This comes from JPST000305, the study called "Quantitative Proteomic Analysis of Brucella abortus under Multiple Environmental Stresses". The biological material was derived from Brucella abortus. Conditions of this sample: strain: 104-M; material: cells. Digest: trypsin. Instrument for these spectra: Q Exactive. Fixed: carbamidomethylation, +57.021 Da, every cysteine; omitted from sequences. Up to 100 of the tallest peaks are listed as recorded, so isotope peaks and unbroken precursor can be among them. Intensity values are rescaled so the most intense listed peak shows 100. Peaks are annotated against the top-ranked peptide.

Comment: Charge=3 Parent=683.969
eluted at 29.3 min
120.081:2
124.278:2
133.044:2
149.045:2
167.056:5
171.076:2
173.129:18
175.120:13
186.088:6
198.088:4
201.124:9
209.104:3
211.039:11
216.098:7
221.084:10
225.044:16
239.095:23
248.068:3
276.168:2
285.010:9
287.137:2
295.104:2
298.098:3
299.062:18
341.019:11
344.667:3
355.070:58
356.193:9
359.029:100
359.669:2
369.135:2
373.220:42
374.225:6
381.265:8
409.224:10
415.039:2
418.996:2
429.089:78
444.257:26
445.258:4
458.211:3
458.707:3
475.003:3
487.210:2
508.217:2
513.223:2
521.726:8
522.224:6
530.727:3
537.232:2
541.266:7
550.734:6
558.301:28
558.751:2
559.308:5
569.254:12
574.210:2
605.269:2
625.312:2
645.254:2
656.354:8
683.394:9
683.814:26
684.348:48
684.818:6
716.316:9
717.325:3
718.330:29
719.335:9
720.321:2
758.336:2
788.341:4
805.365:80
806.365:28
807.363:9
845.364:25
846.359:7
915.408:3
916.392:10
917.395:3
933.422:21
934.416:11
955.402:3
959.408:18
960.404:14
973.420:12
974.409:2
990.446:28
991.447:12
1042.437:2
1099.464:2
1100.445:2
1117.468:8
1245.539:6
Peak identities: 175.120 y1, 276.168 y2, 373.220 y3, 444.257 y4, 558.301 y5, 718.330 y6, 359.669 y6^2, 805.365 y7, 933.422 y8, 990.446 y9, 201.124 b2, 409.224 b4, 569.254 b5, 716.316 b6, 845.364 b7, 959.408 b8, 530.727 b9^2, 1117.468 b10, 1245.539 b11, 356.193 y3-NH3, 541.266 y5-NH3, 788.341 y7-NH3, 915.408 y8-H2O, 916.392 y8-NH3, 458.211 y8-H2O^2, 458.707 y8-NH3^2, 973.420 y9-NH3, 487.210 y9-NH3^2, 1042.437 b9-H2O, 521.726 b9-H2O^2, 1099.464 b10-H2O, 1100.445 b10-NH3, 550.734 b10-NH3^2, 173.129 a2, 186.088 internal GQ, 198.088 internal NT-H2O, 209.104 internal AH, 216.098 internal NT, 287.137 internal TGQ, 298.098 internal HC, 369.135 internal AHC, 574.210 internal HCFE, 120.081 immonium F, 133.044 immonium C(cam), 374.225 y3 M+1, 445.258 y4 M+1, 522.224 b9-H2O^2 M+1, 559.308 y5 M+1, 717.325 b6 M+1, 719.335 y6 M+1, 806.365 y7 M+1, 807.363 y7 M+2, 917.395 y8-NH3 M+1, 960.404 b8 M+1, 991.447 y9 M+1
Candidates:
1) SLAHCFENTGQSCNAPTR - 0.99
Modifications: only the fixed ones | Elemental formula: C82H128N28O30S2 | Share of listed intensity explained: 54% | Backbone bonds with an ion: 15 of 17 | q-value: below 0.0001 | From protein: aldehyde dehydrogenase (NAD(+)) (BruAb2_0555, Q578G2) | Order not fixed by the main ion series: S1-L2, A3-H4